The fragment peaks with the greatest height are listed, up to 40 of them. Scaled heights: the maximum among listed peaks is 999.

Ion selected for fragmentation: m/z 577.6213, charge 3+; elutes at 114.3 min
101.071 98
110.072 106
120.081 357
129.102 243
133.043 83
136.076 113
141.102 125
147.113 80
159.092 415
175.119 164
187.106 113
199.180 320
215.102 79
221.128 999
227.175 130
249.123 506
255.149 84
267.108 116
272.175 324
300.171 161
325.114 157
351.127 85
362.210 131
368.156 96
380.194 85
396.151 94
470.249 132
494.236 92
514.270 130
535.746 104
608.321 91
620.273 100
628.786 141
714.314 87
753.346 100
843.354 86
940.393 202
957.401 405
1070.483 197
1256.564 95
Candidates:
- TFLIWINEEDH[Carbamidomethyl]TR: likely, 70%
Observed mass: 1729.842 Da
Fragment matches: imm(H) (110.07); imm(F) (120.08); imm(W) (159.09); y1 (175.12); int(LI-CO) (199.18); a2 (221.13); int(LI) (227.18); b2 (249.12); int(IW-CO) (272.18); int(IW) (300.17); b3 (362.21); y3 (470.25); y8++ (535.75); y9-NH3++ (620.27); y9++ (628.79); y5 (714.31); y6 (843.35); y7 (957.40); y8 (1070.48); y9 (1256.56)

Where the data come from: The sample was prepared from Mus musculus. Conditions of this sample: genotype: wild type; material: skeletal muscle; extract: integral membrane fraction (carbonate-extracted); time: adult. The proteins were cleaved with trypsin.